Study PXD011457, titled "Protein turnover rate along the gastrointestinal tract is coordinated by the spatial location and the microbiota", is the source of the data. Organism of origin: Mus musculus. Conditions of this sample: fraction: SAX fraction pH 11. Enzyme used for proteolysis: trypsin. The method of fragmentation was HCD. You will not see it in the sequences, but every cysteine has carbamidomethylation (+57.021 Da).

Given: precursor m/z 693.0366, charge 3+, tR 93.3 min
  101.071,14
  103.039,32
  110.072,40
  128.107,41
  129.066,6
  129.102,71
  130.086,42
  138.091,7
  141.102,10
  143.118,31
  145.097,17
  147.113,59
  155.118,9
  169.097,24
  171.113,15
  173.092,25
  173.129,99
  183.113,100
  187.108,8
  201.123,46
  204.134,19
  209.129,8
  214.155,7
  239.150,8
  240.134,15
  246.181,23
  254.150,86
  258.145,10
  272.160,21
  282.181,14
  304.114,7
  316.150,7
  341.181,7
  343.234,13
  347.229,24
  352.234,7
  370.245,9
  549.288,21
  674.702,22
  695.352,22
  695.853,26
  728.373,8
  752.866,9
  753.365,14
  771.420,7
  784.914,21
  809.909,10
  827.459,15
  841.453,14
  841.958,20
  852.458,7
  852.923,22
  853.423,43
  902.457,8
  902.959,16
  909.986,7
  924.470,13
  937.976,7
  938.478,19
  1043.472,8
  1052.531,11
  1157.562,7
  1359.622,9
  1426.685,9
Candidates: {"KQIPAITCIQSQWRGYK": "90%"}
Modified residues: only the fixed ones; Monoisotopic mass: 2076.0939 Da; Precursor mass error: -2.8 ppm; Explained intensity: 20%; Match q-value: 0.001; Species: Mus musculus; Stretches of unproven order: K1-I3, P4-I6, T7-I9, S11-Y16
Ions assigned: y1-18 129.102, y1 147.113, y1-17 130.086, y15-17^2+ iso1 902.959, b2-17 240.134, Q immonium 101.071, y7 924.470, y8 1052.531, b3 370.245, y11 1426.685, y15-17^2+ 902.457, b2-18 239.150, b3-18 352.234